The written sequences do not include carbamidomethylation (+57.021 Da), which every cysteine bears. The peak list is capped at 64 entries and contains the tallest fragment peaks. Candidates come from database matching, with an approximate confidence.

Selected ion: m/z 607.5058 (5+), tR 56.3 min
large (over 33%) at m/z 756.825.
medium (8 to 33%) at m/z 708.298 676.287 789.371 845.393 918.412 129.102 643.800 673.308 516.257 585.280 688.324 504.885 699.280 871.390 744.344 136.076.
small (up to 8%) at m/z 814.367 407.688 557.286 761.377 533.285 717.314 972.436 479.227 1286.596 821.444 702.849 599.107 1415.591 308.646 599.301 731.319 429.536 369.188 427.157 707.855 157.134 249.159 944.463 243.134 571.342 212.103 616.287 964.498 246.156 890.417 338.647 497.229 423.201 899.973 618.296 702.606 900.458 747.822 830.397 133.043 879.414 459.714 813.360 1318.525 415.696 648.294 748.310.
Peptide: (carb)-ALNDHHVYLEGTLLKPNMVTAGHACTK
Probability: 0.85
PTMs: carbamylation on the N-terminus; Molecular formula: C131H209N39O40S2; Precursor mass error: -1.1 ppm; Intensity explained: 28%; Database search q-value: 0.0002; From protein: Fructose-bisphosphate aldolase B (Aldob, Q91Y97); Protein's organism: Mus musculus; Residues the ladder does not order: A1-H6, G11-L14, P16-M18, A24-K27
Peak identities:
y1-H2O 129.102
imm. C(cam) 133.043
imm. Y 136.076
y5++ 308.646
b7++ 415.696
y8++ 423.201
y12+++ 429.536
y4 479.227
b8++ 497.229
y5 616.287
b10++ 618.296
y12++ 643.800
y6 673.308
b12-H2O++ 688.324
y13++ 707.855
b6 731.319
y7 744.344
b7-NH3 813.360
b7 830.397
y8 845.393
y17++ 899.973
y9 944.463
y18++ 964.498
y12 1286.596

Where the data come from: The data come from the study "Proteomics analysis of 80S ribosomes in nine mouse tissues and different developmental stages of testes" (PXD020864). Taxon: Mus musculus. Sample details: material: kidney; time: adult; extract: 80S ribosome (monosome) proteins. Protease used: trypsin. Spectra were acquired by HCD fragmentation; the instrument was Orbitrap Fusion Lumos.